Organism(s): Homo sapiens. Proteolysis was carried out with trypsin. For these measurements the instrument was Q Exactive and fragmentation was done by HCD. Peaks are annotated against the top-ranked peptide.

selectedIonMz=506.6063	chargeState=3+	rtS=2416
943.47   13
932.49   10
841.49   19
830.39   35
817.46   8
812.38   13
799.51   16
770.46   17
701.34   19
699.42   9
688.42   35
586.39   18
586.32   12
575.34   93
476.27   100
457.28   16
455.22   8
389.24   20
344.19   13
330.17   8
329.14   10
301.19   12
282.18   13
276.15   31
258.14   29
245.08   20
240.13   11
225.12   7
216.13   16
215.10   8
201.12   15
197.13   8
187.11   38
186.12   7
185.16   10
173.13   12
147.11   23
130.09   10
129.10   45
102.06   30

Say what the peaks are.
imm(E) 102.06 | y1-H2O 129.10 | y1-NH3 130.09 | y1 147.11 | internal SL-CO 173.13 | internal VS 187.11 | internal SL 201.12 | b2 216.13 | internal ED 245.08 | y2-H2O 258.14 | y2 276.15 | internal SLQ[+0.9840] 330.17 | b3 344.19 | y3 389.24 | b4 457.28 | y4 476.27 | y5 575.34 | b5 586.32 | y6 688.42 | b6 701.34 | b7-H2O 812.38 | y7 817.46 | b7 830.39 | y8 932.49 | b8 943.47

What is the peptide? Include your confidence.
SKQLEDELVSLQ[+0.9840]K
Probability: 0.99